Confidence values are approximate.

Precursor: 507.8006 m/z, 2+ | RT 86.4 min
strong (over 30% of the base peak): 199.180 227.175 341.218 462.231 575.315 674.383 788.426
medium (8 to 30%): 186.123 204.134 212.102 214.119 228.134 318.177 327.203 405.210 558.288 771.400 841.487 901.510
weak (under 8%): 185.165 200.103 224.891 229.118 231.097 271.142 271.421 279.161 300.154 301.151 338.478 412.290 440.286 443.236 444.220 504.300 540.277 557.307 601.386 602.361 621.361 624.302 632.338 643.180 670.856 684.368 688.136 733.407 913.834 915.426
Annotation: 204.134 is y2; 318.177 is y3; 405.210 is y4; 462.231 is y5; 575.315 is y6; 674.383 is y7; 788.426 is y8; 901.510 is y9; 227.175 is b2; 341.218 is b3; 440.286 is b4; 186.123 is y2-18; 301.151 is y3-17; 444.220 is y5-18; 557.307 is y6-18; 558.288 is y6-17; 771.400 is y8-17; 199.180 is a2; 412.290 is a4; 214.119 is int. NV; 228.134 is int. IN; 327.203 is int. INV
Leading candidate: IINVLGSNGK
Estimated probability: 0.99
Alternatives: nothing close
PTMs: none
Elemental formula: C44H79N13O14
Mass error: -0.3 ppm
Intensity explained: 82%
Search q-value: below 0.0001
Source protein: fructose-bisphosphate aldolase (fbaA, Q8KDJ7)
Taxon: Chlorobaculum tepidum
Precursor neutral mass: 1013.587 Da
Order taken from the database: G9-K10

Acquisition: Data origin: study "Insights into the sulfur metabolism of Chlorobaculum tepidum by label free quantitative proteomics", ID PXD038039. The analysed material came from Chlorobaculum tepidum TLS. Sample details: material: whole cell lysate; time: 40 hours post incubation. Protease used: trypsin. Fragmentation technique: HCD.